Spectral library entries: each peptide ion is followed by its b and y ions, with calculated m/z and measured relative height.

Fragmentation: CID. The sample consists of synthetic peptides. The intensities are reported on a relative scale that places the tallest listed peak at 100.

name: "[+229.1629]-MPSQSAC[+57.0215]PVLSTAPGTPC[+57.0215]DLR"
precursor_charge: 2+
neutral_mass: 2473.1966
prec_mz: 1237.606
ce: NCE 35
msms:
  361.211: 7  # b1
  458.263: 13  # b2
  544.264: 3  # y10^2
  545.295: 5  # b3
  563.261: 2  # y4
  644.322: 2  # y12^2
  660.313: 27  # y5
  673.354: 10  # b4
  742.382: 5  # y14^2
  760.386: 15  # b5
  761.361: 8  # y6
  818.383: 7  # y7
  822.398: 3  # y15^2
  831.423: 18  # b6
  857.916: 5  # y16^2
  901.432: 8  # y17^2
  915.435: 97  # y8
  965.461: 3  # y18^2
  986.472: 27  # y9
  991.454: 48  # b7
  1008.977: 5  # y19^2
  1057.504: 20  # y20^2
  1087.520: 18  # y10
  1088.507: 17  # b8
  1174.552: 100  # y11
  1187.575: 30  # b9
  1287.636: 22  # y12
  1300.659: 23  # b10
  1386.705: 3  # y13
  1387.691: 12  # b11
  1483.757: 43  # y14
  1488.739: 10  # b12
  1559.776: 33  # b13
  1643.788: 12  # y15
  1713.850: 2  # b15
  1714.825: 7  # y16
  1801.857: 7  # y17
  1814.898: 10  # b16
  1929.916: 2  # y18

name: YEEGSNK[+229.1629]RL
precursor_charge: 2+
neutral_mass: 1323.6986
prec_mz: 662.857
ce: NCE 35
msms:
  293.113: 6  # b2
  380.256: 2  # y4^2
  422.156: 2  # b3
  423.772: 6  # y5^2
  452.282: 66  # y6^2
  479.177: 4  # b4
  516.804: 88  # y7^2
  519.259: 5  # b7^2
  566.209: 3  # b5
  581.325: 9  # y8^2
  597.309: 31  # b8^2
  645.461: 100  # y3
  759.504: 3  # y4
  846.536: 3  # y5
  903.557: 4  # y6
  1032.600: 4  # y7
  1037.510: 4  # b7
  1161.642: 1  # y8

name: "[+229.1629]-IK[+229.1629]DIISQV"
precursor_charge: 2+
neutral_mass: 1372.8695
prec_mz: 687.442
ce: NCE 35
msms:
  246.145: 1  # y2
  333.177: 4  # y3
  343.254: 4  # b1
  464.815: 25  # b4^2
  521.357: 44  # b5^2
  559.345: 5  # y5
  564.873: 21  # b6^2
  628.903: 100  # b7^2
  700.512: 2  # b2
  815.539: 18  # b3
  928.623: 8  # b4
  1031.630: 6  # y7
  1041.707: 18  # b5
  1128.739: 6  # b6

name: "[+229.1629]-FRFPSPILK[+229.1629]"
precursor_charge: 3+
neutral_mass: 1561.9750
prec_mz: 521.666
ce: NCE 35
msms:
  188.642: 1  # y1^2
  245.184: 1  # y2^2
  267.173: 2  # b2^2
  340.708: 8  # b3^2
  350.252: 16  # y4^2
  376.276: 54  # y1
  377.239: 9  # b1
  389.234: 13  # b4^2
  393.768: 2  # y5^2
  432.750: 47  # b5^2
  442.294: 3  # y6^2
  481.276: 26  # b6^2
  489.360: 100  # y2
  533.340: 2  # b2
  537.819: 31  # b7^2
  593.879: 3  # y8^2
  594.361: 30  # b8^2
  602.444: 25  # y3
  680.408: 8  # b3
  699.497: 44  # y4
  786.529: 7  # y5
  864.493: 17  # b5
  883.581: 6  # y6
  1030.650: 1  # y7
  1074.630: 4  # b7
  1187.714: 1  # b8